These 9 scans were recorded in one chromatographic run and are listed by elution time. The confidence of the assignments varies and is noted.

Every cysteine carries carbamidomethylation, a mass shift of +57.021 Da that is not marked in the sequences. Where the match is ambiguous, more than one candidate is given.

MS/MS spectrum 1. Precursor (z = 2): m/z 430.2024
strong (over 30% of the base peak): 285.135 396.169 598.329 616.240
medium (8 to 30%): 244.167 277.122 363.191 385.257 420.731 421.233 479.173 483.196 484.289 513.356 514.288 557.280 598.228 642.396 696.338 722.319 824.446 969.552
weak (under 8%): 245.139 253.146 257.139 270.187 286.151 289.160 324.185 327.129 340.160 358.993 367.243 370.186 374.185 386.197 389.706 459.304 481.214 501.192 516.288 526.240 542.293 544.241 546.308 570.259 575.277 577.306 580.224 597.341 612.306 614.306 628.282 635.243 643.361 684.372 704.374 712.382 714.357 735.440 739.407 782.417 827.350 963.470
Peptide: HFESDPK
Est. probability: 0.30
Next best: -
Marked peaks:
ion	m/z
y2+	244.167
y5+	575.277
b2+	285.135
b5+	616.240
b3-H2O+	396.169
b4-H2O+	483.196
b5-H2O+	598.228
a2+	257.139

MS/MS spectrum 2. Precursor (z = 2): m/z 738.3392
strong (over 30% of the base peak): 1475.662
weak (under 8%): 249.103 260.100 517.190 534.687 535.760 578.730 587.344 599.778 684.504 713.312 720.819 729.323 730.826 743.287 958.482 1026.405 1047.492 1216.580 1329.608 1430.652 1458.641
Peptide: MQEENQEHFKR
Est. probability: 0.90
Next best: -
PTMs: none
Chemical formula: C61H94N20O21S
Monoisotopic mass: 1474.6623 Da
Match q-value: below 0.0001
Marked peaks:
ion	m/z
y4+	587.344
y7+	958.482
y9+	1216.580
b8+	1026.405
y8-NH3++	535.760
y9-H2O++	599.778
b9-NH3++	578.730
prec-H2O++	729.323
prec+	1475.662

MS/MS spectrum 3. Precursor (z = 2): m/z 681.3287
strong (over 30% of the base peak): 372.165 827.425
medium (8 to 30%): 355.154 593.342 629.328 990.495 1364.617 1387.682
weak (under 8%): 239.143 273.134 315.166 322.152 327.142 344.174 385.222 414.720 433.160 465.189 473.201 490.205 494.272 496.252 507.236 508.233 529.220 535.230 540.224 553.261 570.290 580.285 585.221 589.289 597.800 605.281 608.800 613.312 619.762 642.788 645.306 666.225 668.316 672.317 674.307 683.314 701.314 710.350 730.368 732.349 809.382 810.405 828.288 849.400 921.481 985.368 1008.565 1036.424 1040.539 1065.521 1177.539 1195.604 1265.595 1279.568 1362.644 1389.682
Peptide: ANWYPTPEQQK
Est. probability: 0.90
Next best: -
PTMs: none
Chemical formula: C62H88N16O19
Monoisotopic mass: 1360.6412 Da
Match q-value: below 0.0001
Marked peaks:
ion	m/z
y5+	629.328
y5++	315.166
y6+	730.368
y7+	827.425
y8+	990.495
b3+	372.165
b4+	535.230
y3-H2O+	385.222
y7-NH3+	810.405
y9-NH3++	580.285
a3+	344.174
a4+	507.236
prec-H2O++	672.317
int(PTPEQ)	553.261

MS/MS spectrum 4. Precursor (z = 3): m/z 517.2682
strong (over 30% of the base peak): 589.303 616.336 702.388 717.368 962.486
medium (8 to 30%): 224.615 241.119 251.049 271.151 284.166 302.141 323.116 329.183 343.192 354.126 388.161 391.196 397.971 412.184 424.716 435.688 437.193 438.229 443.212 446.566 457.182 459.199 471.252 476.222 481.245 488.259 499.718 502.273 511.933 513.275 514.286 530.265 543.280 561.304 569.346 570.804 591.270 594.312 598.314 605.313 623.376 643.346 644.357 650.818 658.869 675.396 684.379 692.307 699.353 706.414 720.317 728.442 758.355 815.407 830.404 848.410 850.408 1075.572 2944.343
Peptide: SKEMILMTNFAHK
Est. probability: 0.90
Next best: -
PTMs: none
Chemical formula: C68H112N18O19S2
Monoisotopic mass: 1548.7793 Da
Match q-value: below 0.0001
Marked peaks:
ion	m/z
y4+	502.273
y6+	717.368
y7+	848.410
y7++	424.716
y8++	481.245
y12+++	488.259
b4+	476.222
b5+	589.303
b6+	702.388
y6-H2O+	699.353
y7-H2O+	830.404
y10-H2O++	594.312
b4-NH3+	459.199
b6-H2O+	684.379
b7-H2O+	815.407
a5+	561.304

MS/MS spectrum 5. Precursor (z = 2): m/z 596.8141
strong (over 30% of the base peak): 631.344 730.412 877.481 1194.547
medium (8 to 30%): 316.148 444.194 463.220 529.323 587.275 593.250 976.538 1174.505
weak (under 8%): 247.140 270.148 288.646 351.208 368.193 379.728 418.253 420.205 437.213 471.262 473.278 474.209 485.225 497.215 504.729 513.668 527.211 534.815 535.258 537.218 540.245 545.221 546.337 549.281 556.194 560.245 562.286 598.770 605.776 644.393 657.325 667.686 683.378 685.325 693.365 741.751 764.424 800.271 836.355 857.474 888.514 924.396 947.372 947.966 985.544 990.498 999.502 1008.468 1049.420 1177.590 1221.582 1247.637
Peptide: TDVFVDLVER
Est. probability: 0.90
Next best: -
PTMs: none
Chemical formula: C53H85N13O18
Monoisotopic mass: 1191.6136 Da
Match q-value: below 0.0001
Marked peaks:
ion	m/z
y5+	631.344
y6+	730.412
y7+	877.481
y8+	976.538
b3+	316.148
b4+	463.220
b5+	562.286

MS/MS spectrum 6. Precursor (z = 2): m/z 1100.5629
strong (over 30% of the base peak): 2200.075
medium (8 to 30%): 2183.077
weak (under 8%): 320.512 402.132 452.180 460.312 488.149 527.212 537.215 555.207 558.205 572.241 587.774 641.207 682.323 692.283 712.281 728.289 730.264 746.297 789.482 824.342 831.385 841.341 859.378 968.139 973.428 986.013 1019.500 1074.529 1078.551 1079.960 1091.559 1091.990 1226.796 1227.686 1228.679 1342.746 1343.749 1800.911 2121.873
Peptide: DNGDGISSINPNNIESLTVLK
Est. probability: 0.90
Next best: -
PTMs: none
Chemical formula: C92H154N26O36
Monoisotopic mass: 2199.1019 Da
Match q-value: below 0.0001
Marked peaks:
ion	m/z
y4+	460.312
y7+	789.482
y11+	1227.686
y19++	986.013
b4+	402.132
b6+	572.241
b8+	746.297
b9+	859.378
b10+	973.428
b6-NH3+	555.207
b8-H2O+	728.289
a9+	831.385
prec-H2O++	1091.559
y11+ M+1	1228.679

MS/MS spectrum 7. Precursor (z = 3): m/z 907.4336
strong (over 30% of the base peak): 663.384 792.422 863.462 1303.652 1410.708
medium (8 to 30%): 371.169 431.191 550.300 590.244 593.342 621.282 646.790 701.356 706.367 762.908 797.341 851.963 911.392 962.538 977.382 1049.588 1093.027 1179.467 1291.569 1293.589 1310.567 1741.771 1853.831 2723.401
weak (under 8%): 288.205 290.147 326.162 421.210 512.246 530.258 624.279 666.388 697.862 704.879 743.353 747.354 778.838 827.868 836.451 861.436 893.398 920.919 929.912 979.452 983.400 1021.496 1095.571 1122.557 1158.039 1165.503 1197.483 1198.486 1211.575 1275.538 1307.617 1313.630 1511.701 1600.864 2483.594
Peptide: TTWFMEDAQSLPTYSVAEIQAGFK
Est. probability: 0.90
Next best: -
PTMs: none
Chemical formula: C124H182N28O39S
Monoisotopic mass: 2719.2840 Da
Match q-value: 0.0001
Marked peaks:
ion	m/z
y5+	550.300
y6+	663.384
y7+	792.422
y8+	863.462
y9+	962.538
y13+	1410.708
y20++	1093.027
b10+	1197.483
b11+	1310.567
y16-NH3++	861.436
y21-NH3++	1158.039
b3-H2O+	371.169
b10-H2O+	1179.467
b15-NH3+	1741.771
int(YSVA)	421.210
b10+ M+1	1198.486

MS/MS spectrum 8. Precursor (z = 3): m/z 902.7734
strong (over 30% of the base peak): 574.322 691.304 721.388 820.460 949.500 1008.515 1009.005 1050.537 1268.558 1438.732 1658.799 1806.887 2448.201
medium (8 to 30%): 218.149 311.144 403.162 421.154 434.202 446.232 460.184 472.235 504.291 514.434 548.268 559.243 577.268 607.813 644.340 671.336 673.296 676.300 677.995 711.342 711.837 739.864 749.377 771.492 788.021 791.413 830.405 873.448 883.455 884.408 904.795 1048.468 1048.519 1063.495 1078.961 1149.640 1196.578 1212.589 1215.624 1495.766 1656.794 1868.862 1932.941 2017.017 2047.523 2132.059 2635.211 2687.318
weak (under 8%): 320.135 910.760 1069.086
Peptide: EQYGVNPLFYGPQYTEVFAGLDAK
Est. probability: 0.99
Next best: -
PTMs: none
Chemical formula: C127H180N28O38
Monoisotopic mass: 2705.3013 Da
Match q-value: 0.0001
Marked peaks:
ion	m/z
y2+	218.149
y6+	574.322
y7+	721.388
y8+	820.460
y9+	949.500
y10+	1050.537
y12++	671.336
y13+	1438.732
y14+	1495.766
y15+	1658.799
y18++	1008.515
b5+	577.268
b6+	691.304
b9+	1048.519
b14+	1656.794
y11-NH3+	1196.578
y13-NH3++	711.342
y14-NH3++	739.864
b3-H2O+	403.162
b4-H2O+	460.184
b5-H2O+	559.243
b6-H2O+	673.296
b8-NH3+	884.408
b16-H2O+	1868.862
int(YGVN)	434.202

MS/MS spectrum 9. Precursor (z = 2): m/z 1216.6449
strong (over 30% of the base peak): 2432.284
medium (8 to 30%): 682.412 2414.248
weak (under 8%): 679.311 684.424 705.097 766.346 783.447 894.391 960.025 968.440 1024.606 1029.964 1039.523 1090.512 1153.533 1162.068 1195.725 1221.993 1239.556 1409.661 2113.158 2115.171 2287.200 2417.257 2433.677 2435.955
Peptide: DGFPVYSGASSGLGLLQTPPLDLK
Est. probability: 0.90
Next best: -
PTMs: none
Chemical formula: C111H174N26O35
Monoisotopic mass: 2431.2635 Da
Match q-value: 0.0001
Marked peaks:
ion	m/z
y6+	682.412
y7+	783.447
y9+	1024.606
y21+	2113.158
b6+	679.311
b7+	766.346
b9+	894.391
prec+	2432.284

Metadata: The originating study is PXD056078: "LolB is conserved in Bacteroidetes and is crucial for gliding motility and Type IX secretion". This one is from Flavobacterium johnsoniae. Proteolysis: trypsin. Instrument for these spectra: timsTOF Pro.